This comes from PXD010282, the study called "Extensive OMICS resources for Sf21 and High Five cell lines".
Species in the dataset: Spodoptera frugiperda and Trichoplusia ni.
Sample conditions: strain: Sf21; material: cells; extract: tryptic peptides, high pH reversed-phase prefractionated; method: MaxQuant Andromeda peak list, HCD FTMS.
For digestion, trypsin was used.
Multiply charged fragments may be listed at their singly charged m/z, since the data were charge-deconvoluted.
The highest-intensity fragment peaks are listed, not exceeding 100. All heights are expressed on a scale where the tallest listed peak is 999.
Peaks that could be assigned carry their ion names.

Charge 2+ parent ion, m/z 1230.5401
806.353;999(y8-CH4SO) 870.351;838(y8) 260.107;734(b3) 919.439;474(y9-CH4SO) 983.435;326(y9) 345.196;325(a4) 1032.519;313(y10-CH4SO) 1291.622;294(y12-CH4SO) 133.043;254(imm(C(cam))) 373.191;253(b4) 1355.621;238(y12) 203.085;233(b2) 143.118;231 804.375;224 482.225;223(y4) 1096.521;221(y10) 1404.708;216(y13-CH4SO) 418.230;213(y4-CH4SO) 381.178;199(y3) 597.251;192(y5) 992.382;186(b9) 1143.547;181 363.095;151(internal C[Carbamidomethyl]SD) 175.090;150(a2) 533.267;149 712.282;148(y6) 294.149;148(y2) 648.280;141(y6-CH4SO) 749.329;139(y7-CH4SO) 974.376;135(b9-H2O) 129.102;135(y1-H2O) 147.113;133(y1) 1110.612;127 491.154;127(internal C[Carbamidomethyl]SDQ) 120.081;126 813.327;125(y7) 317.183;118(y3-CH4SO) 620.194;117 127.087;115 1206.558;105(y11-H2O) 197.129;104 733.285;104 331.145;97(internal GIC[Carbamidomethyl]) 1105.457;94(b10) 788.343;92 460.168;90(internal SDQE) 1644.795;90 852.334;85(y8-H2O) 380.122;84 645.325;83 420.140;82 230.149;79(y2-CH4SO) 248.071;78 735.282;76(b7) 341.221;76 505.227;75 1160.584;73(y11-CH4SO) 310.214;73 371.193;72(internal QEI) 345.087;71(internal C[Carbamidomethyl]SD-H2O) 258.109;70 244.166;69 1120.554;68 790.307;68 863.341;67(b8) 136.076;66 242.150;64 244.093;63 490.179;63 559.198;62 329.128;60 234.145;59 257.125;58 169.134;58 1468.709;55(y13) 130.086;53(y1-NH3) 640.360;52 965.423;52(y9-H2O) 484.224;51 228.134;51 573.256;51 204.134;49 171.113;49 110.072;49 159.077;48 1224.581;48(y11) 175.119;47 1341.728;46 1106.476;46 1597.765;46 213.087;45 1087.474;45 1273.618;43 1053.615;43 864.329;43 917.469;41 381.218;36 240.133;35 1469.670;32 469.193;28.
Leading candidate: AMGIC[Carbamidomethyl]SDQEIMQLIGTDDTSM[Oxidation]K
How sure: 0.99
Also possible: none in contention
Modifications: carbamidomethylation on C5 and oxidation on M21
Chemical formula: C98H166N26O39S4
Theoretical neutral mass: 2459.0688 Da
Mass error: -1.3 ppm
Matched intensity: 70%
From protein: DNA-directed RNA polymerase subunit beta (LOC118266689, A0A2H1VAK1)
Location: 242-263
Protein's organism: Spodoptera frugiperda
Neutral mass: 2459.066 Da
Residues whose order the peaks leave open: A1-M2, C5-D7